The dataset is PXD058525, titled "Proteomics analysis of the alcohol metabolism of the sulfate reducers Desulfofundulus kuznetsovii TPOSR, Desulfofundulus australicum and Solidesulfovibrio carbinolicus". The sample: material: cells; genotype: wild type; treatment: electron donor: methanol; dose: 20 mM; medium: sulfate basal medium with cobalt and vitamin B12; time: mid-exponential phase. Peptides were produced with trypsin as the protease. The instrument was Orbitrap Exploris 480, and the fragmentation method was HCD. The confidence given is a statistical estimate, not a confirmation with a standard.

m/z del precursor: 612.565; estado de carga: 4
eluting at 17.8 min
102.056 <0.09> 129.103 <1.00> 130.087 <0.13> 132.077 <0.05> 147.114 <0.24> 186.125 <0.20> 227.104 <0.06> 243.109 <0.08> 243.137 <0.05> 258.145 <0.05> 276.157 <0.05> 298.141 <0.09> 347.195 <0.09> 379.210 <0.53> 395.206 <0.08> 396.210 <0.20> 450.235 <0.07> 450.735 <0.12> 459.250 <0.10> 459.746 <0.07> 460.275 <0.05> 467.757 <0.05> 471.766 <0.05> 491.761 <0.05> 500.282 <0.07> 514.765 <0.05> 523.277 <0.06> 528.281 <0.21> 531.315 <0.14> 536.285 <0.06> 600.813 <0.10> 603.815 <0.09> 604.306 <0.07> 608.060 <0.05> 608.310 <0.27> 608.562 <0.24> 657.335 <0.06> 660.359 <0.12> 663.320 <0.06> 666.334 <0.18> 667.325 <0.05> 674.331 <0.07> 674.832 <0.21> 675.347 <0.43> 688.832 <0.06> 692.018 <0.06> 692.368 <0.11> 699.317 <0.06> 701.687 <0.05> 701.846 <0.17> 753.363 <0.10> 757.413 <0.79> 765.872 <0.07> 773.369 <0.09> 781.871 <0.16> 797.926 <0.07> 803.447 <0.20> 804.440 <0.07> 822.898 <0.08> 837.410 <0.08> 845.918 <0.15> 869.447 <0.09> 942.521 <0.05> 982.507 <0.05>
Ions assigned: 147.11 y1 +K, 276.16 y2 +E, 347.20 y3 +A, 460.28 y4 +I, 531.32 y5 +A, 660.36 y6 +E, 757.41 y7 +P, 379.21 y7 2+, 942.52 y9 +GK, 471.77 y9 2+, 536.29 y10 2+ +E, 600.81 y11 2+ +E, 666.33 y12 2+ +M, 701.85 y13 2+ +A, 765.87 y14 2+ +Q, 822.90 y15 2+ +N, 528.28 b4, 675.35 b5 +F, 803.45 b6 +K, 459.25 b7 2+ +N, 523.28 b8 2+ +Q, 688.83 b11 2+ +AME, 753.36 b12 2+ +E, 781.87 b13 2+ +G, 845.92 b14 2+ +K, 663.32 b17 3+ +PEA, 129.10 y1-H2O, 130.09 y1-NH3, 258.15 y2-H2O, 657.34 b5-H2O, 450.24 b7-H2O 2+, 450.74 b7-NH3 2+, 514.77 b8-NH3 2+, 773.37 b13-NH3 2+, 837.41 b14-NH3 2+, 102.06 a1, 500.28 a4, 608.06 precursor-H2O 4+, 608.31 precursor-NH3 4+, 186.13 internal-GK, 227.10 internal-PE, 243.11 internal-NQ, 243.14 internal-EI, 298.14 internal-PEA, 608.56 precursor-NH3 4+ isotope
Candidate sequences:
1. EREIFKNQAMEEGKPEAIAEK, probability 99%
Modified residues: none
Molecular formula: C105H171N29O36S
Matched intensity: 82%
Cleavages seen: 17 of 20
From protein: Elongation factor Ts (tsf, A0A4V0YQI2)
Protein positions: 123-143
Order not shown by the fragments: E1-I4